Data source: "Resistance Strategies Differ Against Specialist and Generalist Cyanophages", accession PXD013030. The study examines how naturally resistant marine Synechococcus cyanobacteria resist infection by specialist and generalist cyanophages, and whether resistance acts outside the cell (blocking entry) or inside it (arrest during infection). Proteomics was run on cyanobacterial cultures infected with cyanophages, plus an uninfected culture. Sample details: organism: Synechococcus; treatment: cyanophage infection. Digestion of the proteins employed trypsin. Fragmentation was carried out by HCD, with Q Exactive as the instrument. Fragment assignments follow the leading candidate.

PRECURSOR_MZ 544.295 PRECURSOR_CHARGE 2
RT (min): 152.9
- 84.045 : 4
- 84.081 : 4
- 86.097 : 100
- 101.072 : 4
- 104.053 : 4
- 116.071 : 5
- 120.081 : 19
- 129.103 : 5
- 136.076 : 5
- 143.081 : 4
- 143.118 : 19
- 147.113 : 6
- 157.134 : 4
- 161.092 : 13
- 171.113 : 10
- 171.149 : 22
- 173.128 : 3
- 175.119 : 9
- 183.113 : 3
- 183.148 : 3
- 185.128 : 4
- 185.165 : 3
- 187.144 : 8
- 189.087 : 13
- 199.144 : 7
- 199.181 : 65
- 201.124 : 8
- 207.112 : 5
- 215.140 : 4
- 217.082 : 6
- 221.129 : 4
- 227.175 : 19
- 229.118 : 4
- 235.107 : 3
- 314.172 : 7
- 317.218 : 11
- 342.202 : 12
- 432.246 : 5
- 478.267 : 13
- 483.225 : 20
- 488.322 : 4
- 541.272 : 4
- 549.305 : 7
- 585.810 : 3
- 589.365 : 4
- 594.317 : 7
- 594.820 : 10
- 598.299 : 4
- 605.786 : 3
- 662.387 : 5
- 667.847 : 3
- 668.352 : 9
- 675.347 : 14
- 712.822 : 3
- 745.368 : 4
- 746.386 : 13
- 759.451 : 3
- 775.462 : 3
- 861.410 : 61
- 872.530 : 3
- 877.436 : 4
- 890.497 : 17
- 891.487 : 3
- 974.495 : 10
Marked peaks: y1 +K 147.113, y3 +GL 317.218, y4 +D 432.246, y6 +GW 675.347, y7 +A 746.386, y8 +D 861.410, y9 +L 974.495, b2 +LL 227.175, b3 +D 342.202, y1-18 129.103, a2 199.181, int GL-28 143.118, int GL 171.113, int LD-28 201.124, int LD 229.118, imm K-17 84.081, imm L/I 86.097
Likeliest peptide: LLDAGWDGLK
Estimated probability: 99%
Mods: none | Elemental formula: C50H78N12O15 | Share of listed intensity explained: 55% | Bonds covered: 7 of 9 | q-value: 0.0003 | Neutral mass: 1086.575 Da | Order taken from the database: G5-W6, G8-L9